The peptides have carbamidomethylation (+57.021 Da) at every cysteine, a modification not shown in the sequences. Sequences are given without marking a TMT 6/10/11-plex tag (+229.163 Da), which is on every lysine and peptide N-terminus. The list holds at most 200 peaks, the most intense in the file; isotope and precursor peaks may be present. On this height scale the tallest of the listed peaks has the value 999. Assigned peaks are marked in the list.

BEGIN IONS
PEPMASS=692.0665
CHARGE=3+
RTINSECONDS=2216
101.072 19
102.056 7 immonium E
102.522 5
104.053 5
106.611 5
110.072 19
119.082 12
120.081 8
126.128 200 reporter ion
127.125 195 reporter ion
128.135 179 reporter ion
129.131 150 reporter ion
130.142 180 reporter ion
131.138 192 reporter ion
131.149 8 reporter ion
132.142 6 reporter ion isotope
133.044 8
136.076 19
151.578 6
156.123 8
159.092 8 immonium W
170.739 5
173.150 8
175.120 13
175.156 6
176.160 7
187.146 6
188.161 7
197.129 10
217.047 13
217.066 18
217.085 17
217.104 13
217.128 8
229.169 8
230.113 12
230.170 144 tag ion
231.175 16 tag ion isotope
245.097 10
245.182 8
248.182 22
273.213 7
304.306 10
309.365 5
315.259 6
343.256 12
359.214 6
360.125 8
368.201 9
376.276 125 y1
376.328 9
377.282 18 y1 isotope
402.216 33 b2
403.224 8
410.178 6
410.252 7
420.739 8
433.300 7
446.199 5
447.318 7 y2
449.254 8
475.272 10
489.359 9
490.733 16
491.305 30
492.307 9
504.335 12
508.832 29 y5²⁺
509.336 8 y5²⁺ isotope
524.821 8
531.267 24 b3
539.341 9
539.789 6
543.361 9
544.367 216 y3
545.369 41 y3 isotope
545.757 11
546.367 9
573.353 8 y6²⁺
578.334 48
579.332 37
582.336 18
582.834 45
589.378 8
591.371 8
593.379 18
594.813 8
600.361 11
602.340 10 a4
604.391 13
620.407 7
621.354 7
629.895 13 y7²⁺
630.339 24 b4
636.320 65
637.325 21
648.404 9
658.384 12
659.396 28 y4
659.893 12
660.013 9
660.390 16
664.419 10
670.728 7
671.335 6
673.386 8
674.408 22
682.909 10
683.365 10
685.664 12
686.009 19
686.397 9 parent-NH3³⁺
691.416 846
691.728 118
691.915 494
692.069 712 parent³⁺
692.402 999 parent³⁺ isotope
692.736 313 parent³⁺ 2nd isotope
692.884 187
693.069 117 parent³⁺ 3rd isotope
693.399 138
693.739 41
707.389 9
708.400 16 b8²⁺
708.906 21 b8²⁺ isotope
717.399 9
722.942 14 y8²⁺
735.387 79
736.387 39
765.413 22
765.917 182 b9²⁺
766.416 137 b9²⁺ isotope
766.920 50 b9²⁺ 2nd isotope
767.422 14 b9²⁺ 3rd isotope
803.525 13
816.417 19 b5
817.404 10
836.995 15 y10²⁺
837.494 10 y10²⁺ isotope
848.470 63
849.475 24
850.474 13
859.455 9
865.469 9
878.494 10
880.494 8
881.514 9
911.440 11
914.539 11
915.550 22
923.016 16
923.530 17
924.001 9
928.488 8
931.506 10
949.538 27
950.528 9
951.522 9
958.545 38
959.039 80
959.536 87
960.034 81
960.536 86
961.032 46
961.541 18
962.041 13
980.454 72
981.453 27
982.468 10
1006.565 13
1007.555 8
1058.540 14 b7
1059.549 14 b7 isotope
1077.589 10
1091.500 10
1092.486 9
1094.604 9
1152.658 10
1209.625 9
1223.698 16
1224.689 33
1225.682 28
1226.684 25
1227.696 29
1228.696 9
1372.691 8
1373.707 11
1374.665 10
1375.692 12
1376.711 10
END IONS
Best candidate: GDEVWIEKDPAK, 99%
Modified residues: only the fixed ones
Calculated monoisotopic mass: 2073.1715 Da
Mass error: +3.0 ppm
Intensity explained: 52%
Bonds covered: 10 of 11
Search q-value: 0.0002
Protein's organism: Rattus norvegicus
Neutral mass: 2073.178 Da
Order not fixed by the main ion series: G1-D2

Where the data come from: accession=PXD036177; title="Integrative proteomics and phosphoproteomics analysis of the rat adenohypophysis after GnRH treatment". The sample material stems from Rattus norvegicus. Conditions of this sample: material: adenohypophysis; multiplexed conditions: negative control and GnRH (gonadorelin) treated. Proteolysis was carried out with trypsin. Spectra were recorded on Q Exactive HF using HCD fragmentation.